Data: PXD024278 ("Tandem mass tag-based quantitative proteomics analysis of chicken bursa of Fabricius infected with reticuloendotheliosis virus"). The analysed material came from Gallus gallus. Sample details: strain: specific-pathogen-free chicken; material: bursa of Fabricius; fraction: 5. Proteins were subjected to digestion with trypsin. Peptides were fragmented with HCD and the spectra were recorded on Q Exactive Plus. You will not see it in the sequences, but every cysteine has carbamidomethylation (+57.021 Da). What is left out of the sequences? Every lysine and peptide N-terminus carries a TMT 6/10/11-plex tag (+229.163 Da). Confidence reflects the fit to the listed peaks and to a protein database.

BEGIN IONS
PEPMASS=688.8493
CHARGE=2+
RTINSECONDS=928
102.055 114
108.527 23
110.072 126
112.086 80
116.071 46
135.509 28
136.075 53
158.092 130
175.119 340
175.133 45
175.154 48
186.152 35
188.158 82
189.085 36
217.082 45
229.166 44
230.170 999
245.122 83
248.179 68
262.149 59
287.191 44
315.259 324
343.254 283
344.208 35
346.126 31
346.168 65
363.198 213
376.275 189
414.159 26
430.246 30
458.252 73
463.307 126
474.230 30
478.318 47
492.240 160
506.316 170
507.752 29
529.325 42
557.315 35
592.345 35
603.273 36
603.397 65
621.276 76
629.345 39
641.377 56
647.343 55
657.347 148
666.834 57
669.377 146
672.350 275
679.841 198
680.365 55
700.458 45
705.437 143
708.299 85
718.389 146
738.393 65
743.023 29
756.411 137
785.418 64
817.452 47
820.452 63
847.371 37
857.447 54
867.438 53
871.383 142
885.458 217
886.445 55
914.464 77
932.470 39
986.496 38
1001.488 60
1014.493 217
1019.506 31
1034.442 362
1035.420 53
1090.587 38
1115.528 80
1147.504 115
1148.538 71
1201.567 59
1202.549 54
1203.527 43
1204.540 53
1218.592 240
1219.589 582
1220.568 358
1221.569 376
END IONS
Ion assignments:
175.119: y1 +R
262.149: y2 +S
363.198: y3 +T
492.240: y4 +E
621.276: y5 +E
871.383: y7 +YS
1034.442: y8 +Y
343.254: b1 +I
506.316: b2 +Y
669.377: b3 +Y
756.411: b4 +S
885.458: b5 +E
1014.493: b6 +E
1115.528: b7 +T
158.092: y1-NH3
245.122: y2-NH3
346.168: y3-NH3
474.230: y4-H2O
603.273: y5-H2O
738.393: b4-H2O
867.438: b5-H2O
315.259: a1
478.318: a2
641.377: a3
986.496: a6
679.841: p-H2O++
346.126: internal SEE
102.055: Imm-E
112.086: Imm-R-NH3
136.075: Imm-Y
230.170: cleaved tag
Best candidate: IYYSEETSR
Estimated probability: 0.99
Other contenders: n/a
Mods: only the fixed ones
Molecular formula: C58[13C]4H94N13[15N]O21
Bonds covered: 8 of 8
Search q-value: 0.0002
From protein: 1-phosphatidylinositol 4,5-bisphosphate phosphodiesterase gamma (PLCG1L, A0A3Q2U9P4)
Location: 515-523
Observed mass: 1375.684 Da
Order taken from the database: none